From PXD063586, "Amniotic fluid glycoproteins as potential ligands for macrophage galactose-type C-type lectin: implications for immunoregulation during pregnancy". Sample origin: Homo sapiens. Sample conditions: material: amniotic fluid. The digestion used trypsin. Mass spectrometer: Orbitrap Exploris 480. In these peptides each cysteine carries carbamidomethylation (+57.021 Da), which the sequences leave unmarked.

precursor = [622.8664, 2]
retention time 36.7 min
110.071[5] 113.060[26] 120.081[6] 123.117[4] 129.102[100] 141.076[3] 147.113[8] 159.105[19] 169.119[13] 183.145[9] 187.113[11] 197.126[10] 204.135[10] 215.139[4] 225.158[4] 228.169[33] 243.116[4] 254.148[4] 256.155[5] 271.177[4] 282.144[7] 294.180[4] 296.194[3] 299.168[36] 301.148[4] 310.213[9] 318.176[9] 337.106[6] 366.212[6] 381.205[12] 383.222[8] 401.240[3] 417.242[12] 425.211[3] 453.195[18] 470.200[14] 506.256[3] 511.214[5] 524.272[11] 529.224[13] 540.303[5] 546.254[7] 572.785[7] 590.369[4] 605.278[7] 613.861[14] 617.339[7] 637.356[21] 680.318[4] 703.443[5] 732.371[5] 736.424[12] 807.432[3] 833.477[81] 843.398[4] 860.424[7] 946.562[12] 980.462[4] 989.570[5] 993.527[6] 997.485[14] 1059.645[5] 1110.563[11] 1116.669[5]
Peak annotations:
m/z 147.113: y_1 +K
m/z 294.180: y_2 +F
m/z 524.272: y_4 +E(+14.02)S
m/z 637.356: y_5 +L
m/z 736.424: y_6 +V
m/z 833.477: y_7 +P
m/z 417.242: y_7^2+
m/z 946.562: y_8 +L
m/z 1059.645: y_9 +L
m/z 1116.669: y_10 +G
m/z 299.168: b_3 +QGL
m/z 129.102: y_1-18
m/z 506.256: y_4-18
m/z 282.144: b_3-17
m/z 590.369: b_6-18
m/z 271.177: a_3
m/z 613.861: parent-18^2+
m/z 310.213: int. LPV
m/z 540.303: int. PVLE(+14.02)S
m/z 120.081: imm(F)
Peptide matches: {"QGLLPVLE(+14.02)SFK": "90%"}
PTMs: methylation on E8
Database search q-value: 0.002
Taxon: Homo sapiens
Precursor neutral mass: 1243.718 Da